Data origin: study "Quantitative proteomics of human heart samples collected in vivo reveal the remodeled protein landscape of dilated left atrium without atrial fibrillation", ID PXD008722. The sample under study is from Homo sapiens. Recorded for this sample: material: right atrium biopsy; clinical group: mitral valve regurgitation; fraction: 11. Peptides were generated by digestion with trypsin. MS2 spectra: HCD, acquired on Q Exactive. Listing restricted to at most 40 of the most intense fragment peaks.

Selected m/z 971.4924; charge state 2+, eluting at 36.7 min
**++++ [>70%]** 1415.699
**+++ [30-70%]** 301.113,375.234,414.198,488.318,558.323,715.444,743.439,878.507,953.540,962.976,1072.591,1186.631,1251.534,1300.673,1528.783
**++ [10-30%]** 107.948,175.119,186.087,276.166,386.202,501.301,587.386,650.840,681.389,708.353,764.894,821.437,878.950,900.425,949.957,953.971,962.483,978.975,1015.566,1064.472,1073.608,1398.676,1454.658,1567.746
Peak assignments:
mz,ion
175.119,y1
276.166,y2
375.234,y3
488.318,y4
587.386,y5
715.444,y6
878.507,y7
1015.566,y8
1072.591,y9
1186.631,y10
1300.673,y11
650.840,y11^2
1415.699,y12
708.353,y12^2
1528.783,y13
764.894,y13^2
821.437,y14^2
878.950,y15^2
186.087,b2
301.113,b3
414.198,b4
1064.472,b10
1454.658,b13
1567.746,b14
1398.676,y12-17
386.202,a4
962.483,p-18^2
962.976,p-17^2
Rank 1: GQDLIDNNGHYQVIVTR (very high, 99%)
Mods: none
Chemical formula: C83H132N26O28
Calculated monoisotopic mass: 1940.9704 Da
Precursor mass error: -0.1 ppm
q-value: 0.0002
Source protein: Titin (TTN, Q8WZ42)
Location: 31991-32007
Observed mass: 1940.970 Da
Order not fixed by the main ion series: G1-Q2